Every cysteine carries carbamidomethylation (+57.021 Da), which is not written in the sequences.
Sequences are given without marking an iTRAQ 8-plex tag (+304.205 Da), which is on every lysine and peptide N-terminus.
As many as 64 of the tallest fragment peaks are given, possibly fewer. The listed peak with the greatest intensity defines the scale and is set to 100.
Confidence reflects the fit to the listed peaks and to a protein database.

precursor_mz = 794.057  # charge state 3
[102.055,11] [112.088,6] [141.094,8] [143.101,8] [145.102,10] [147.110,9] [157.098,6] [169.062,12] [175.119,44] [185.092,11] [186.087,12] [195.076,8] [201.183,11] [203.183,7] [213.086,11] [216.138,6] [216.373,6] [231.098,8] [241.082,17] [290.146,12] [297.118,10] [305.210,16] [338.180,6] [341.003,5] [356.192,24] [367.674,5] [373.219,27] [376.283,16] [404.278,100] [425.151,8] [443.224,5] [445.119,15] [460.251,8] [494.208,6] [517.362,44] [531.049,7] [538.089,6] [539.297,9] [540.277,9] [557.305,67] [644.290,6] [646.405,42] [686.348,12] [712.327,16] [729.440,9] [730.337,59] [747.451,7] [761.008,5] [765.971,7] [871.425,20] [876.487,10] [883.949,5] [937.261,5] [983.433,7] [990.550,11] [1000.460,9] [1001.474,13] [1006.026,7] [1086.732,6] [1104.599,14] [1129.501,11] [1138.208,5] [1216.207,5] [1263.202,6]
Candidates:
- VLETENNFEEGQEPSPTR, 99%
Theoretical neutral mass: 2379.1497 Da
Cleavages seen: 15 of 17
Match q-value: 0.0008
Precursor neutral mass: 2379.149 Da
Marked peaks:
404.28	b1
557.31	y5
517.36	b2
175.12	y1
646.41	b3
373.22	y3
356.19	y3-NH3
871.43	y8
305.21	intact tag
376.28	a1
1104.60	b7
186.09	int(GQ)
686.35	y6
1129.50	y10
185.09	int(PS)
213.09	int(ET-H2O)
102.06	immonium E
990.55	b6
876.49	b5
729.44	b4-H2O
539.30	y5-H2O
540.28	y5-NH3
1000.46	y9
460.25	y4
231.10	int(ET)
983.43	y9-NH3
747.45	b4
112.09	immonium R-NH3
157.10	int(PS-CO)
443.22	y4-NH3

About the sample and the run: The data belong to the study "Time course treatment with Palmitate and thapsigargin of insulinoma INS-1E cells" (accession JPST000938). Sample species: Rattus rattus. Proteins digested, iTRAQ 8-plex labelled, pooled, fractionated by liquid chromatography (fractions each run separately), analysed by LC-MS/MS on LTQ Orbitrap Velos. Recorded for this sample: material: INS-1E insulinoma cells; strain: INS-1E. Enzymatic digestion was performed using trypsin. Instrument = LTQ Orbitrap Velos; fragmentation = HCD.